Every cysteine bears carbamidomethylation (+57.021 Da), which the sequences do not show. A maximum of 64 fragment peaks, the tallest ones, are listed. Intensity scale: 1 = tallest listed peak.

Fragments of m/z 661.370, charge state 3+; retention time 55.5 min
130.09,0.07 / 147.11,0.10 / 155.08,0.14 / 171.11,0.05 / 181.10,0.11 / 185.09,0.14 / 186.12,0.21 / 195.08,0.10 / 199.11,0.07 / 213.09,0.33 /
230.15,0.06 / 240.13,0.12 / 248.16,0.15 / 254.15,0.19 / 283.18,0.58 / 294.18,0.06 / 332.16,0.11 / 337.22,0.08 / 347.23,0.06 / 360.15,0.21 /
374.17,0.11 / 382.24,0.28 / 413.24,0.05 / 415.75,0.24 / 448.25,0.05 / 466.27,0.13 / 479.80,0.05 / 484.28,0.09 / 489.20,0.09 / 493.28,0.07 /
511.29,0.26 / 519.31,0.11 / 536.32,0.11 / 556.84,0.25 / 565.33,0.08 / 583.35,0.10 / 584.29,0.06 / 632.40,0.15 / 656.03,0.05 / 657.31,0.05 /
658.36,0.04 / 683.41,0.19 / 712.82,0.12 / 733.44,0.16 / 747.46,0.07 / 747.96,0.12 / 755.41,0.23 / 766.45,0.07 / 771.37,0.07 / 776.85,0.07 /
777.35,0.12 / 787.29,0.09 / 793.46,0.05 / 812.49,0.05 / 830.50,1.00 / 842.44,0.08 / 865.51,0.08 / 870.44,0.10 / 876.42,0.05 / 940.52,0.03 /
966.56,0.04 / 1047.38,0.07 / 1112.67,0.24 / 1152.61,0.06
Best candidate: (fo)-SPFEKPGVPGKPTITAVTK
Confidence: 0.80
Other contenders: S(fo)PFEKPGVPGKPTITAVTK (0.05)
Same sequence; the site is what is uncertain.
Measured neutral mass: 1981.088 Da
Peak annotations for the first candidate:
147.11: y1
248.16: y2
347.23: y3
519.31: y5
632.40: y6
733.44: y7
830.50: y8
415.75: y8²⁺
479.80: y9²⁺
1112.67: y11
556.84: y11²⁺
683.41: y14²⁺
747.46: y15²⁺
213.09: b2
360.15: b3
489.20: b4
771.37: b7
870.44: b8
1152.61: b11
130.09: y1-NH3
230.15: y2-H2O
812.49: y8-H2O
195.08: b2-H2O
185.09: a2
332.16: a3
842.44: a8
155.08: internal-PG
171.11: internal-AV
181.10: internal-PT-H2O
186.12: internal-GK
199.11: internal-PT
254.15: internal-PGV
283.18: internal-KPG
374.17: internal-PFE
382.24: internal-KPGV
413.24: internal-PTIT
484.28: internal-PTITA
536.32: internal-PGVPGK
583.35: internal-PTITAV
747.96: y15²⁺ 13C

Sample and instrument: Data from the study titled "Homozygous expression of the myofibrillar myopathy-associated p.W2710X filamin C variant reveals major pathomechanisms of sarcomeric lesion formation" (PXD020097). The biological source of the sample is Mus musculus. Recorded for this sample: material: soleus muscle fiber sarcoplasm, laser-microdissected; extract: tryptic digest. enzyme=trypsin. MS used: Q Exactive.